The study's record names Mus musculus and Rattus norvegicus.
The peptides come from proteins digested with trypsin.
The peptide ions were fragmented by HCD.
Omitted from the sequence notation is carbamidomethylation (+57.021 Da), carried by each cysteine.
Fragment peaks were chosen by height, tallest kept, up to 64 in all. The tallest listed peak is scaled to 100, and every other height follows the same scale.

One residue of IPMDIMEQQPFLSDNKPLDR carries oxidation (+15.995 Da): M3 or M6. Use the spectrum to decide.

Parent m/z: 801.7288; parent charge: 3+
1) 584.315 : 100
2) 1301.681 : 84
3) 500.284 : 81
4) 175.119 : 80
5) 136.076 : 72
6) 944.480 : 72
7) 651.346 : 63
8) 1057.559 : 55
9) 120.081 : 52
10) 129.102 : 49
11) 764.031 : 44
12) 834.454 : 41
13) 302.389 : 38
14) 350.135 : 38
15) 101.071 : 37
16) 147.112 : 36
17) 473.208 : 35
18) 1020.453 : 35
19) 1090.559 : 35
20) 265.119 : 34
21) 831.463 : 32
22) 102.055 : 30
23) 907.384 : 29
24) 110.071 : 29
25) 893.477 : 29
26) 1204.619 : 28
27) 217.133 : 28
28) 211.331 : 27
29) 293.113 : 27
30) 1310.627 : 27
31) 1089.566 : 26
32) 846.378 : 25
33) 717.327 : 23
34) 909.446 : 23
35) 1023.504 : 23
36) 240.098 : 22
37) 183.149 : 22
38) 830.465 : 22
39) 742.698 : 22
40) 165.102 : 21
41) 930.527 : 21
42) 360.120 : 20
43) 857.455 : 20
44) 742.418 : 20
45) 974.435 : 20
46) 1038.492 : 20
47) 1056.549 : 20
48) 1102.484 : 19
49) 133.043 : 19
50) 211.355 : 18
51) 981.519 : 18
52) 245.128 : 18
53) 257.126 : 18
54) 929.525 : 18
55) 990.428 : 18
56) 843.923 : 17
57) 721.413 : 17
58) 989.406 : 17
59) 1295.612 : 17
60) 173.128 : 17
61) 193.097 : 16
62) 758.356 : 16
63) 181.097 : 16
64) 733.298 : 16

site: M3 | peptide: IPM(+15.99)DIMEQQPFLSDNKPLDR. A modification at M3 accounts for b(4) at 473.208, y(15)^2 at 909.446 and y(17)^2 at 1023.504, whereas one at M6 does not.

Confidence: high
Peak identities:
1301.681	y(11)
500.284	y(4)
175.119	y(1)
944.480	y(8)
651.346	y(11)^2
1057.559	y(9)
120.081	imm F
764.031	y(19)^3
101.071	imm Q
473.208	b(4)
102.055	imm E
1204.619	y(10)
846.378	b(7)
717.327	b(6)
909.446	y(15)^2
1023.504	y(17)^2
183.149	a(2)
360.120	internal PM(+15.99)D
857.455	y(7)
742.418	y(6)
974.435	b(8)
1038.492	b(9)-CH4SO
1102.484	b(9)
843.923	y(14)^2
733.298	internal PM(+15.99)DIME